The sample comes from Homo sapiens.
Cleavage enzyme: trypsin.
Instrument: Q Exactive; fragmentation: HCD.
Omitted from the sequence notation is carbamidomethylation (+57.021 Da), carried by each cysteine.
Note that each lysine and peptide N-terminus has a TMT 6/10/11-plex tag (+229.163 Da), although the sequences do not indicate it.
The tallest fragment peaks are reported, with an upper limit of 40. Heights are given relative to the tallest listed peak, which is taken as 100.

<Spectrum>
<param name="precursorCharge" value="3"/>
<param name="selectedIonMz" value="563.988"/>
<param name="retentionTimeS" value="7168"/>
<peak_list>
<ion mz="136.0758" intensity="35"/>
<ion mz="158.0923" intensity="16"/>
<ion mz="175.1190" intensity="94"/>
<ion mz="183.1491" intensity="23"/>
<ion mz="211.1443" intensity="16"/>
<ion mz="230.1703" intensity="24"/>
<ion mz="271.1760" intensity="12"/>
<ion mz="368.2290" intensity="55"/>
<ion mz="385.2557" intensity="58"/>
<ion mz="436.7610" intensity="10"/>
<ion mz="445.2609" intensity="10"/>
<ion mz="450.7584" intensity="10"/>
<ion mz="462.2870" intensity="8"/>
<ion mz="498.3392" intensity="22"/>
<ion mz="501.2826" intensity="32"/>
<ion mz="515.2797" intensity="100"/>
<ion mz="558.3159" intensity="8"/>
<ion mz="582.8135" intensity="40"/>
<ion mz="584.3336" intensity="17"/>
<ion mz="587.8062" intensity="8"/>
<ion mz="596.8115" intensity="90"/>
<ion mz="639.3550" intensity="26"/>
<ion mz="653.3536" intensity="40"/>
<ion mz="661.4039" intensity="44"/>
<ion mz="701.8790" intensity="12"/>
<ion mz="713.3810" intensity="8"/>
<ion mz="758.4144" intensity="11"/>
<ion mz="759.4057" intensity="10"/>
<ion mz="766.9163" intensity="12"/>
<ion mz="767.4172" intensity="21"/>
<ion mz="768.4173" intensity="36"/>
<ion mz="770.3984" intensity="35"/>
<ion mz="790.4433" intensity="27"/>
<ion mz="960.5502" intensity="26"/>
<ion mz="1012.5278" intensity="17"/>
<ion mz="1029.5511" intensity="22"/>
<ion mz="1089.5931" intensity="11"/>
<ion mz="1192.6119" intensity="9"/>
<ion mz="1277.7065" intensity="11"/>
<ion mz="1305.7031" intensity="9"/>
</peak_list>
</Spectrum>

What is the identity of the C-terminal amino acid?
That is arginine (R).

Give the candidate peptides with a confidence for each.
TNREGLEYIPLR
ID confidence: high, 99%

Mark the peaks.
imm. Y at 136.08, y1-NH3 at 158.09, y1 at 175.12, IP-CO internal at 183.15, IP internal at 211.14, cleaved tag at 230.17, y2-NH3 at 271.18, y3-NH3 at 368.23, y3 at 385.26, b2 at 445.26, b6++ at 450.76, y4 at 498.34, b7++ at 515.28, precursor-NH3+++ at 558.32, b3-NH3 at 584.33, b8-H2O++ at 587.81, b8++ at 596.81, b9++ at 653.35, y5 at 661.40, b10++ at 701.88, b4-NH3 at 713.38, b11++ at 758.41, b5-NH3 at 770.40, y6 at 790.44, y8 at 960.55, b7-NH3 at 1012.53, b7 at 1029.55, y9 at 1089.59, b8 at 1192.61, a9 at 1277.71, b9 at 1305.70

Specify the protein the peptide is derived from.
Delta(24)-sterol reductase (DHCR24, Q15392), residues 314 to 325.

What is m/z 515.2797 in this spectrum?
The m/z 515.2797 peak is b7++, meaning the first 7 residues (TNREGLE), charge 2+.

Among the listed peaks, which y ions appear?
y1, y3, y4, y5, y6, y8 and y9.

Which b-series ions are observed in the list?
b2, b6, b7, b8, b9, b10 and b11.